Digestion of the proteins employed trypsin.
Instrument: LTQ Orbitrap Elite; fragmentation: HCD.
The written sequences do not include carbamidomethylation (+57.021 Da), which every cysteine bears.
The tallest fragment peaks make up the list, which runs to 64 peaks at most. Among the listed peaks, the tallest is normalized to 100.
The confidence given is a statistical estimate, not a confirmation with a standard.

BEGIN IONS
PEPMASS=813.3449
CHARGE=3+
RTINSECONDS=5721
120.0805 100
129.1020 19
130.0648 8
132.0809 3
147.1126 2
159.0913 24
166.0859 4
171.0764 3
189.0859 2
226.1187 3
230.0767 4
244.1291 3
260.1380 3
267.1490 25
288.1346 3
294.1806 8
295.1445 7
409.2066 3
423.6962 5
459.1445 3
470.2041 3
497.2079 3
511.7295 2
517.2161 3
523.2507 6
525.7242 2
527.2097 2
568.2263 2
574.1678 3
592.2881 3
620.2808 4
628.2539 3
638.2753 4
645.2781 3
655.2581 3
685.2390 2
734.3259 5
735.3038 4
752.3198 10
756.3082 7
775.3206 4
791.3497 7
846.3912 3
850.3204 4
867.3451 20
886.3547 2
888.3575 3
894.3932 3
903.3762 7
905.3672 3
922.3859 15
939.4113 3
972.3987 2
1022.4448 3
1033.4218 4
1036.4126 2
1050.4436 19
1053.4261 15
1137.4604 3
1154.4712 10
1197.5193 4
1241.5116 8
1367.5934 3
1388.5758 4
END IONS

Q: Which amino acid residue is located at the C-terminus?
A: F, phenylalanine.

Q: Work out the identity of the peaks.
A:
imm F: 120.0805
imm W: 159.0913
y1: 166.0859
int TS-H2O: 171.0764
int TS: 189.0859
int DN: 230.0767
int DK: 244.1291
int TW-CO: 260.1380
a2: 267.1490
int TW: 288.1346
y2: 294.1806
b2: 295.1445
y3: 409.2066
int DNDN: 459.1445
b9-NH3 2+: 517.2161
y4: 523.2507
b9 2+: 525.7242
y8 2+: 527.2097
a5: 592.2881
b5: 620.2808
y5: 638.2753
b6: 734.3259
y6: 752.3198
b7: 791.3497
y7-NH3: 850.3204
y7: 867.3451
a8: 894.3932
b8-NH3: 905.3672
b8: 922.3859
a9: 1022.4448
b9-NH3: 1033.4218
b9: 1050.4436
y8: 1053.4261
y9: 1154.4712
b10: 1197.5193
y10: 1241.5116
b12-H2O: 1367.5934
y11: 1388.5758

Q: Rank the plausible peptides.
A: FFTSHNGMQFSTWDNDNDKF
Assignment confidence: confident, 99%

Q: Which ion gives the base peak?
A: m/z 120.0805 is assigned as imm F, that is, the immonium ion of phenylalanine.

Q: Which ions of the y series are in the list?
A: y1, y2, y3, y4, y5, y6, y7, y8, y9, y10 and y11.

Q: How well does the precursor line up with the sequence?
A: theoretical_mz=813.3429; error=+2.4 ppm.

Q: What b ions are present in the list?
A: b2, b5, b6, b7, b8, b9 and b10.